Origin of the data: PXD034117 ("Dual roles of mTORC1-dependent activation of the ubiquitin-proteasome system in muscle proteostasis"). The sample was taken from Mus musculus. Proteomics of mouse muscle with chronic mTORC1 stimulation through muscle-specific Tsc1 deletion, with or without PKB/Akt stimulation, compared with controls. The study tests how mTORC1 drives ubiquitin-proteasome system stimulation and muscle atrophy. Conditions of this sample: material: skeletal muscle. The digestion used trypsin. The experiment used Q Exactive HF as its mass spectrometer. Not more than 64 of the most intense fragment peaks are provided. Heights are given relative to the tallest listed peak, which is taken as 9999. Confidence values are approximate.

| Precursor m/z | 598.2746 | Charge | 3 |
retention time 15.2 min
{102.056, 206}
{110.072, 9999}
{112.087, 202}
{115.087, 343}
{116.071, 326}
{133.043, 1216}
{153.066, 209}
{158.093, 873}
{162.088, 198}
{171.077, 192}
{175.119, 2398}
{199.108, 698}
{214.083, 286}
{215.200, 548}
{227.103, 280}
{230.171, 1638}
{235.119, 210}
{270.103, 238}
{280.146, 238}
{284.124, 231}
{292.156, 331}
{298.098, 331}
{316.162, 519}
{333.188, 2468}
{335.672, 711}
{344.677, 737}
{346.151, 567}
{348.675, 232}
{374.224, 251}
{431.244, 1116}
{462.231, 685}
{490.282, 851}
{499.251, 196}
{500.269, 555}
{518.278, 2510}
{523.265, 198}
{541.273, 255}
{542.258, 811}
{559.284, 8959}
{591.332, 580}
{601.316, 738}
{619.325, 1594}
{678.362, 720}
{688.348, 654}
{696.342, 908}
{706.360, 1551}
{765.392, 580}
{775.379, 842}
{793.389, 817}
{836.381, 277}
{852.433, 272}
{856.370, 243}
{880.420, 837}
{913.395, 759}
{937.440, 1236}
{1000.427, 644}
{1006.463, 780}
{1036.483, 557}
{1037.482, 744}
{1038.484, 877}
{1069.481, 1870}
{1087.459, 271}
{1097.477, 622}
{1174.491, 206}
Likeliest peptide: [TMT6plex]-GSGSTSSSGC[Carbamidomethyl]HPEGTR [near certain]
Mods: a TMT 6/10/11-plex tag on the N-terminus and carbamidomethylation on C10
Elemental formula: C66[13C]4H114N23[15N]O29S
Theoretical neutral mass: 1791.8009 Da
Intensity explained: 87%
Bond coverage: 13 of 15
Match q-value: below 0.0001
Neutral mass: 1791.802 Da
Order not fixed by the main ion series: G1-S2, G14-T15
Assigned peaks:
- imm(E), 102.056
- imm(H), 110.072
- imm(R-NH3), 112.087
- imm(C(cam)), 133.043
- y1-NH3, 158.093
- y1, 175.119
- PE-CO internal, 199.108
- PE internal, 227.103
- whole tag, 230.171
- HP internal, 235.119
- C[Carbamidomethyl]H-CO internal, 270.103
- y5++, 280.146
- PEG internal, 284.124
- C[Carbamidomethyl]H internal, 298.098
- y3-NH3, 316.162
- y3, 333.188
- y6++, 348.675
- b2, 374.224
- b3, 431.244
- y4, 462.231
- a4, 490.282
- b4-H2O, 500.269
- b4, 518.278
- y5-H2O, 541.273
- y5-NH3, 542.258
- y5, 559.284
- a5, 591.332
- b5-H2O, 601.316
- b5, 619.325
- a6, 678.362
- b6-H2O, 688.348
- y6, 696.342
- b6, 706.360
- a7, 765.392
- b7-H2O, 775.379
- b7, 793.389
- a8, 852.433
- y7, 856.370
- b8, 880.420
- y8, 913.395
- b9, 937.440
- y9, 1000.427
- a10, 1069.481
- y10, 1087.459
- b10, 1097.477
- y11, 1174.491